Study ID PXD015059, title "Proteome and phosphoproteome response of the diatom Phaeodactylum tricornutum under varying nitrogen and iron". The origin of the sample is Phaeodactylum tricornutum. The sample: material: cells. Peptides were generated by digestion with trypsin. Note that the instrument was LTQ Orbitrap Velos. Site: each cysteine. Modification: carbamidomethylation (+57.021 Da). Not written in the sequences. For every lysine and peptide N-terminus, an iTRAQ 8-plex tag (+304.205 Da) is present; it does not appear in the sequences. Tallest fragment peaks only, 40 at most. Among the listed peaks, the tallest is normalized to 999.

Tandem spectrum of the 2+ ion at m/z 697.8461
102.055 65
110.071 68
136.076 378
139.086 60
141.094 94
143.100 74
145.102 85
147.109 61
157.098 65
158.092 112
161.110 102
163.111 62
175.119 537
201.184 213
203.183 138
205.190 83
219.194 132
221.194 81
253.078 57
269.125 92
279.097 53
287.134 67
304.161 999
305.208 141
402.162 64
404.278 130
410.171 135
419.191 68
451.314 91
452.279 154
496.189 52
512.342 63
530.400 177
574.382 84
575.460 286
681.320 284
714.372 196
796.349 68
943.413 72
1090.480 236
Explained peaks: immonium E at 102.06, immonium Y at 136.08, y1-NH3 at 158.09, y1 at 175.12, DY internal at 279.10, y2-NH3 at 287.13, y2 at 304.16, y3-NH3 at 402.16, y3 at 419.19, b1 at 452.28, y5 at 681.32, b3 at 714.37, y6 at 796.35, y7 at 943.41
Call: FFDYVDER
Estimated confidence: confident
Chemical formula: C58[13C]7H91N14[15N]O19
Error: -3.2 ppm
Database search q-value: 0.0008
From protein: Uncharacterized protein (PTTT1_LOCUS25976, A0A8J9SAD9)
Residues: 9-16
Measured neutral mass: 1393.678 Da